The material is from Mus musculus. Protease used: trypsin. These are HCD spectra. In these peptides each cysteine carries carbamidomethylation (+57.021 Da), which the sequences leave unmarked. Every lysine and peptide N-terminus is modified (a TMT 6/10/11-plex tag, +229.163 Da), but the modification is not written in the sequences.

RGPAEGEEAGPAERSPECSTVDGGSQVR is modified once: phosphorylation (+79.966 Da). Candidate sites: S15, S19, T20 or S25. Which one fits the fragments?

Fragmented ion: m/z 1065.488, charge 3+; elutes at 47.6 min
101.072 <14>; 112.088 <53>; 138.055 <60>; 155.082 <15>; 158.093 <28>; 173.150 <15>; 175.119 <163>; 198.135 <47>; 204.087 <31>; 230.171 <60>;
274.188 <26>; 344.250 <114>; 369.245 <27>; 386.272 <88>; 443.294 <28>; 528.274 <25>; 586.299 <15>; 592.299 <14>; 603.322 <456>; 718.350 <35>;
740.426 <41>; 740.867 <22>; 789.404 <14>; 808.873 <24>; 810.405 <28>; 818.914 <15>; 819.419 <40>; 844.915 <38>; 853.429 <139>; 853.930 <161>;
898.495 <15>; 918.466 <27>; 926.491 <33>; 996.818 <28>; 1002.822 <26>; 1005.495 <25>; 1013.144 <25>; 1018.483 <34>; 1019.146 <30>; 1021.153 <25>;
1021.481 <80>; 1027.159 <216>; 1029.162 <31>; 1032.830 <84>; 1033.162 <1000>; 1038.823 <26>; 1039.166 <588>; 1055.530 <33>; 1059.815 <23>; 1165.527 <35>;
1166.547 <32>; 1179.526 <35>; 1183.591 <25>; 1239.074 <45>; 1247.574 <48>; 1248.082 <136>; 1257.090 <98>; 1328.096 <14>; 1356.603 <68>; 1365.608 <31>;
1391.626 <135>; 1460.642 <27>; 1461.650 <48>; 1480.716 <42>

With the modification at S15, the peptide reads RGPAEGEEAGPAERS[+79.9663]PECSTVDGGSQVR. The assignment to S15 agrees with y10 at 1005.495, y11 at 1165.527 and y13 at 1391.626, while the assignment to S19 does not. There is a fit between y9 at 918.466, y11 at 1165.527 and y13 at 1391.626 and S15, and none between y9 at 918.466, y11 at 1165.527 and y13 at 1391.626 and T20. The ion evidence from y6 at 603.322, y11 at 1165.527 and y13 at 1391.626 matches a modified S15 and not a modification on S25.

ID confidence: 99%
Fragment ions: 101.072 (Q immonium), 112.088 (R-NH3 immonium), 158.093 (y1-NH3), 175.119 (y1), 230.171 (whole tag), 274.188 (y2), 386.272 (b1), 443.294 (b2), 528.274 (b8^2+), 586.299 (y6-NH3), 592.299 (b10^2+), 603.322 (y6), 718.350 (y7), 740.426 (b5), 740.867 (b13^2+), 808.873 (y15-H3PO4^2+), 810.405 (b14-NH3^2+), 818.914 (b14^2+), 853.429 (b15-H3PO4^2+), 853.930 (b15-H3PO4^2+ M+1), 898.495 (a7), 918.466 (y9), 926.491 (b7), 1005.495 (y10), 1021.481 (y20-H3PO4^2+), 1032.830 (prec-H3PO4^3+), 1055.530 (b8), 1059.815 (prec-NH3^3+), 1165.527 (y11), 1183.591 (b10), 1247.574 (b22-H3PO4^2+), 1248.082 (b22-H3PO4^2+ M+1), 1391.626 (y13), 1460.642 (y14-H3PO4), 1461.650 (y14-H3PO4 M+1), 1480.716 (b13)